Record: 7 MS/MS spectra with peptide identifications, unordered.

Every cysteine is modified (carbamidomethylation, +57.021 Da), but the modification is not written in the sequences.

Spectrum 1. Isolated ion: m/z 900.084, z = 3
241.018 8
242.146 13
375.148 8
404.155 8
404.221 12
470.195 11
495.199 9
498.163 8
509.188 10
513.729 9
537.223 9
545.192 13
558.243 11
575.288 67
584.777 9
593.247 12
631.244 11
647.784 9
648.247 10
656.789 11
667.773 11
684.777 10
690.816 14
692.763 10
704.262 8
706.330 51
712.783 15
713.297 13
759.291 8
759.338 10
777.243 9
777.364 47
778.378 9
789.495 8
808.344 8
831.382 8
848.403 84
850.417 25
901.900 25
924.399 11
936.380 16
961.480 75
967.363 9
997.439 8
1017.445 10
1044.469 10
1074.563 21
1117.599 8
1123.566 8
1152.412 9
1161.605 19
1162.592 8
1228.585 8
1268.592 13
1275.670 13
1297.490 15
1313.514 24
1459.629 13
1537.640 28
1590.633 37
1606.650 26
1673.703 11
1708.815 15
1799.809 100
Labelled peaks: 404.221 = y3 +TQR, 575.288 = y5 +GN, 706.330 = y6 +M, 777.364 = y7 +A, 848.403 = y8 +A, 961.480 = y9 +L, 1074.563 = y10 +L, 1161.605 = y11 +S, 712.783 = b11^2+, 1537.640 = b12 +L, 831.382 = y8-17, 759.291 = b6-18, 704.262 = b11-17^2+, 1606.650 = b13-18
Leading candidate: NEMNCKEDQFQLSLLAAMGNTQR
Confidence: highly likely
Theoretical neutral mass: 2697.2309 Da
Share of listed intensity explained: 41%
Bond coverage: 9 of 22
Source protein: Coatomer subunit beta (Copb1, Q9JIF7)
Species: Mus musculus

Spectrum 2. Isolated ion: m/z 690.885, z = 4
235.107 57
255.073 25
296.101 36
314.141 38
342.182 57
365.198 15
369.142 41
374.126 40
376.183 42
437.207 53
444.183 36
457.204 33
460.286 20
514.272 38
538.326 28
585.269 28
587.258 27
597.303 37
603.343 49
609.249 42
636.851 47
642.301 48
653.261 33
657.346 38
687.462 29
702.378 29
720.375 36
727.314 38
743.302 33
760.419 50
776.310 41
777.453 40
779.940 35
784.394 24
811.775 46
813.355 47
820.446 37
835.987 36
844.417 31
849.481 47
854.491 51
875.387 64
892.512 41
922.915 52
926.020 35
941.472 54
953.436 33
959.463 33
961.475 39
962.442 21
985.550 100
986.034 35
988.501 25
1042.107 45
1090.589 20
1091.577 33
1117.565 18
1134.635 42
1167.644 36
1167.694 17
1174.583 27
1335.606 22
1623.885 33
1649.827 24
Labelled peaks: 460.286 = y4, 835.987 = y14^2+, 892.512 = y15^2+ +L, 985.550 = y17^2+ +AD, 1042.107 = y18^2+ +L, 1167.644 = y20^2+ +NH, 1090.589 = b10
Leading candidate: AEIINHLADLLTDQREEILLANKK
Confidence: highly likely
Theoretical neutral mass: 2759.5181 Da
Share of listed intensity explained: 12%
Bond coverage: 6 of 23
Source protein: Delta-1-pyrroline-5-carboxylate synthase (Aldh18a1, Q9Z110)
Species: Mus musculus

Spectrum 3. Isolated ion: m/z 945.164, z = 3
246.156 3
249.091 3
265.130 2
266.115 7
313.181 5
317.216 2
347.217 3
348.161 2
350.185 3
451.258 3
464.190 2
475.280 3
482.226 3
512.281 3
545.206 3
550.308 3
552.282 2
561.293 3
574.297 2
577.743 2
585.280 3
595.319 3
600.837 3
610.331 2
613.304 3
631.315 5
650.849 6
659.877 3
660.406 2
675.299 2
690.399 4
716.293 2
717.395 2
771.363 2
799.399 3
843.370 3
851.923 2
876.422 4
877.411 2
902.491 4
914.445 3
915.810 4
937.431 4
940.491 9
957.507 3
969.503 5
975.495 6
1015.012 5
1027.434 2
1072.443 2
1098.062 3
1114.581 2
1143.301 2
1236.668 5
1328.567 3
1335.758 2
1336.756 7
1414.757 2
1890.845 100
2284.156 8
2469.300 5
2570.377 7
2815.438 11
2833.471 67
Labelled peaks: 317.216 = y3 +GIK, 631.315 = y6 +PCG, 876.422 = y9 +TGS, 975.495 = y10 +V, 585.280 = y12^2+ +GH, 799.399 = y16^2+, 1015.012 = y20^2+, 2284.156 = y23 +GVV, 2469.300 = y25 +GK, 550.308 = b5, 1236.668 = b12, 1335.758 = b13 +V, 348.161 = b3-17, 902.491 = b9-17, 451.258 = b9-18^2+, 610.331 = b12-17^2+, 659.877 = b13-17^2+, 2833.471 = p
Leading candidate: QHVGKGVVNFAVVITDGHVTGSPCGGIK
Confidence: highly likely
Theoretical neutral mass: 2832.4705 Da
Share of listed intensity explained: 35%
Bond coverage: 10 of 27
Source protein: Collagen alpha-2(VI) chain (Col6a2, Q02788)
Species: Mus musculus

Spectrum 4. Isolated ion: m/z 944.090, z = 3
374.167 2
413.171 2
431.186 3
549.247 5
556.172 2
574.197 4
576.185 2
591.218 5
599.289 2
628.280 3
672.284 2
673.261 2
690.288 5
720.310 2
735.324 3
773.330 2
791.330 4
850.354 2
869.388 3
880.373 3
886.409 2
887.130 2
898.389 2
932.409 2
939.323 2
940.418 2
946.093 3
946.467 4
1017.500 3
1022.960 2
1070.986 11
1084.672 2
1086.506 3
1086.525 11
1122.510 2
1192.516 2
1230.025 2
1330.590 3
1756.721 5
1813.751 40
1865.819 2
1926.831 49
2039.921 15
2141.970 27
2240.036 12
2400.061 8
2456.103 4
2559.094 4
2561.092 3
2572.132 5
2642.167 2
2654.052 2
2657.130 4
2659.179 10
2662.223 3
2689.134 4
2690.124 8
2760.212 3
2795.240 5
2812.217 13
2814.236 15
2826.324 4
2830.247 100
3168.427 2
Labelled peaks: 549.247 = y5, 735.324 = y6 +W, 850.354 = y15^2+, 1756.721 = y16 +G, 1813.751 = y17 +G, 1926.831 = y18 +I, 2039.921 = y19 +I, 1070.986 = y20^2+ +T, 2240.036 = y21 +V, 2400.061 = y22 +C, 374.167 = b4, 431.186 = b5 +G, 591.218 = b6 +C, 690.288 = b7 +V, 791.330 = b8 +T, 1017.500 = b10 +II, 574.197 = b6-17, 672.284 = b7-18, 673.261 = b7-17, 773.330 = b8-18, 886.409 = b9-18, 2830.247 = p
Leading candidate: ATSNGCVTIIGGGDTATCCAKWGTEDK
Confidence: highly likely
Theoretical neutral mass: 2829.2368 Da
Share of listed intensity explained: 62%
Bond coverage: 11 of 26
Source protein: Phosphoglycerate kinase 2 (Pgk2, P09041)
Species: Mus musculus

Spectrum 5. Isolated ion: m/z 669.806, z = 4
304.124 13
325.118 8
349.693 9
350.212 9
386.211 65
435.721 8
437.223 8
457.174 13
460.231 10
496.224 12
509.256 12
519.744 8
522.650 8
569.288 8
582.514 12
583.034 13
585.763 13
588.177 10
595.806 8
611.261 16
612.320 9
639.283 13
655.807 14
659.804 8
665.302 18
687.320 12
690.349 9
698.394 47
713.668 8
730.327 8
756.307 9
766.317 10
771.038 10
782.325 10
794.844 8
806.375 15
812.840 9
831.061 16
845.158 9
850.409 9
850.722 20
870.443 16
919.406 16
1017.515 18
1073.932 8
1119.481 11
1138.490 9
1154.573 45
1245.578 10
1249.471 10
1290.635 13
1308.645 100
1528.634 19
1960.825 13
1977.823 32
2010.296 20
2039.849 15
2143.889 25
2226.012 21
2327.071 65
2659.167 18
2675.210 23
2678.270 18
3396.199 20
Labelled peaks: 386.211 = y4, 698.394 = y7 +PSK, 870.443 = y9 +GD, 435.721 = y9^2+, 1017.515 = y10 +F, 509.256 = y10^2+, 1154.573 = y11 +H, 1308.645 = y13 +PG, 690.349 = y14^2+ +A, 2226.012 = y21, 2327.071 = y22 +T, 1245.578 = y23^2+ +Y, 1290.635 = y13-18, 919.406 = b8-18, 1119.481 = b10-18, 1960.825 = b18-18, 665.302 = p-18^4+, 611.261 = internal-PGHFGD
Leading candidate: EGYTGLRCEACAPGHFGDPSKPGGR
Confidence: highly likely
Theoretical neutral mass: 2675.1969 Da
Share of listed intensity explained: 47%
Bond coverage: 10 of 24
Source protein: Laminin subunit beta-2 (Lamb2, Q61292)
Species: Mus musculus

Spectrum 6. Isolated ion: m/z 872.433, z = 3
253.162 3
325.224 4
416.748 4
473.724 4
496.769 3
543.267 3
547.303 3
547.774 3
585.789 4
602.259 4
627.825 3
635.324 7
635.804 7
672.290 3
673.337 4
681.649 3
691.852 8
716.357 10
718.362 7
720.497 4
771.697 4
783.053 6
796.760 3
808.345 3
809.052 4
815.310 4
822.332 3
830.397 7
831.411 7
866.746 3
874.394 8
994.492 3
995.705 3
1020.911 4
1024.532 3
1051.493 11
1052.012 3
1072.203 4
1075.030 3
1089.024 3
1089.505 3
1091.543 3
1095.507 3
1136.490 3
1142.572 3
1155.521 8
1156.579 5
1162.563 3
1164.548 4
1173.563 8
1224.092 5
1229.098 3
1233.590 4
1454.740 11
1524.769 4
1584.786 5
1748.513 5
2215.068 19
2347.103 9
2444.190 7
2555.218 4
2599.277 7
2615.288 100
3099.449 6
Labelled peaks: 716.357 = y6, 830.397 = y7 +N, 1162.563 = y10 +ANF, 1233.590 = y11 +A, 1584.786 = y14 +HTL, 1051.493 = y18^2+, 2215.068 = y19 +I, 1173.563 = y20^2+ +M, 635.324 = b11^2+, 691.852 = b12^2+ +L, 1524.769 = b14 +AA, 1156.579 = b21^2+, 1164.548 = y20-18^2+, 718.362 = b13-18^2+, 866.746 = p-17^3+, 2615.288 = p
Leading candidate: AVVMISCNRHTLAANFNPVSEER
Confidence: almost certain
Theoretical neutral mass: 2614.2744 Da
Share of listed intensity explained: 49%
Bond coverage: 11 of 22
Source protein: Cation-dependent mannose-6-phosphate receptor (M6pr, P24668)
Species: Mus musculus

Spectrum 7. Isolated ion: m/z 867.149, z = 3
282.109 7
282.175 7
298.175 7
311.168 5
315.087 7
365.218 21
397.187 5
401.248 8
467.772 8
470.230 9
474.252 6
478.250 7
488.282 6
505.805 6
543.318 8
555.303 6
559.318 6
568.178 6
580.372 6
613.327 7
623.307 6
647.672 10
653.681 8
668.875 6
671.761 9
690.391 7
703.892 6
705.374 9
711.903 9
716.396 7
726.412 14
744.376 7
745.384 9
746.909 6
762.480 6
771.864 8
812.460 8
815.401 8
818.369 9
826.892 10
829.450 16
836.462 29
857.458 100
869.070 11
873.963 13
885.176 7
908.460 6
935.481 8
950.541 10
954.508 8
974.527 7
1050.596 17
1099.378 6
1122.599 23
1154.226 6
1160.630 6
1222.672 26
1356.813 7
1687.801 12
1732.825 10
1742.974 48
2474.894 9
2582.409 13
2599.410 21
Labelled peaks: 836.462 = y7, 1050.596 = y9 +TL, 1742.974 = y16, 829.450 = y23^3+, 613.327 = b6, 726.412 = b7 +L, 857.458 = b8 +M, 954.508 = b9 +P, 1122.599 = b11 +PA, 705.374 = y6-18, 1160.630 = y10-18, 2599.410 = p, 298.175 = internal-SPL, 365.218 = internal-PPAV, 397.187 = internal-MPPA
Leading candidate: LPAFSPLMPPAVISQTLLLDNPHK
Confidence: highly likely
Theoretical neutral mass: 2598.4244 Da
Share of listed intensity explained: 45%
Bond coverage: 8 of 23
Source protein: ADP-ribosylation factor-binding protein GGA2 (Gga2, Q6P5E6)
Species: Mus musculus

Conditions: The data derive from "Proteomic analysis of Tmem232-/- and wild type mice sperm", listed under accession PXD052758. In terms of species, the sample is from Mus musculus. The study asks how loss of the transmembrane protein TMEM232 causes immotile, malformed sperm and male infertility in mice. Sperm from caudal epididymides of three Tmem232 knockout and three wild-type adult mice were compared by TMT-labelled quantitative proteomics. The digest was prepared with trypsin. Spectrometer: timsTOF Pro. Fragment m/z values are singly charged equivalents where a charge could be assigned, and as recorded otherwise.